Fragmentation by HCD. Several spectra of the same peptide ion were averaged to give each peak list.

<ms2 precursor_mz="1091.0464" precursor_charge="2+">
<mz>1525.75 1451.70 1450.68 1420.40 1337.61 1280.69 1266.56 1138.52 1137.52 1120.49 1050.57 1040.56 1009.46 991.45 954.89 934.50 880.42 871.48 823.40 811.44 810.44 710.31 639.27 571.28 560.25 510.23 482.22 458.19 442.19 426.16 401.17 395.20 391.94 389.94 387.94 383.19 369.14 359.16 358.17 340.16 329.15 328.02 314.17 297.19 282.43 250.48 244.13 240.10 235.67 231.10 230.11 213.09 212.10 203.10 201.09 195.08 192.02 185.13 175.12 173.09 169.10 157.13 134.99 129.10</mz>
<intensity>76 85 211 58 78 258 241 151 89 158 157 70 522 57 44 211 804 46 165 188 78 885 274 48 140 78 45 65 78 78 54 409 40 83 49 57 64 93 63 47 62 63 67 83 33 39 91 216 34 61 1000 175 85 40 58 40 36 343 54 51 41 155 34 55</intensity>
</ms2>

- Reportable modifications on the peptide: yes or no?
  Yes, oxidation on M1.

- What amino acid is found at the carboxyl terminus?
  Arginine, symbol R.

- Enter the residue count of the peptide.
  20 residues in total.

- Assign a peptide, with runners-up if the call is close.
  - M(+15.99)ITVAAKIAEQEGIAEDGYR: firm

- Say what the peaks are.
  int(IA-CO) 157.13 | int(AE-CO) 173.09 | y1 175.12 | int(IA) 185.13 | int(AE) 201.09 | int(IAE) 314.17 | int(AEQ) 329.15 | y3 395.20 | int(AEQE) 458.19 | y4 510.23 | y10-H2O++ 560.25 | y5 639.27 | y6 710.31 | y7 823.40 | y8 880.42 | y9-H2O 991.45 | y9 1009.46 | y10-NH3 1120.49 | y10 1137.52 | y11 1266.56 | y12 1337.61 | y13 1450.68 | y13 isotope 1451.70

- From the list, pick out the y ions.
  y1, y3, y4, y5, y6, y7, y8, y9, y10, y11, y12 and y13.

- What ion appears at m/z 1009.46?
  m/z 1009.46 is labelled y9, which refers to the last 9 residues (EGIAEDGYR), charge 1+.

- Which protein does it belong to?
  Purine nucleoside phosphoramidase (hinT, P0ACE7), residues 65 to 84.